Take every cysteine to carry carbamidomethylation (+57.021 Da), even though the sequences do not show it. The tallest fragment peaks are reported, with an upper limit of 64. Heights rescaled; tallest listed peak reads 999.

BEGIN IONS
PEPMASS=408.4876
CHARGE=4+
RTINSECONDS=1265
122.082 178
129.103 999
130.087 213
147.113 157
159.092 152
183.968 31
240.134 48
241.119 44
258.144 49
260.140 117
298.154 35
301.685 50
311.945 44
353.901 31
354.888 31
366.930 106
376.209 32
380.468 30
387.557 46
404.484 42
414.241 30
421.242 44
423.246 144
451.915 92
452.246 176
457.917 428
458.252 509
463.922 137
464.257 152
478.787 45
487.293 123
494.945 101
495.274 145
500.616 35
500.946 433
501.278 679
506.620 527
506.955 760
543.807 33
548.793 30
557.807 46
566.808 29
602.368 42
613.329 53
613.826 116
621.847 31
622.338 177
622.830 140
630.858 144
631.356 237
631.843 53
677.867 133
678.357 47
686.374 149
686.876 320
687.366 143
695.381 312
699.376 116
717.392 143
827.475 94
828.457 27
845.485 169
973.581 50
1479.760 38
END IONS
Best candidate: IKETWKKDRGLEK 99%
PTMs: none
Theoretical neutral mass: 1629.9202 Da
Explained intensity: 48%
Taxon: Homo sapiens
Observed mass: 1629.921 Da
Order taken from the database: T4-W5, R9-G10, L11-E12
Peaks accounted for: y1 (147.113), y5 (602.368), y5++ (301.685), y6 (717.392), y7 (845.485), y7++ (423.246), y8 (973.581), y8++ (487.293), y10++ (630.858), y11++ (695.381), y11+++ (463.922), y12+++ (506.620), b10++ (621.847), y1-H2O (129.103), y1-NH3 (130.087), y2-H2O (258.144), y6-H2O (699.376), y7-H2O (827.475), y7-NH3 (828.457), y7-H2O++ (414.241), y11-H2O++ (686.374), imm W (159.092), y11+++ isotope (464.257), y12+++ isotope (506.955)

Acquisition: The biological source of the sample is Homo sapiens. Digestion: trypsin. How were the ions fragmented? By HCD.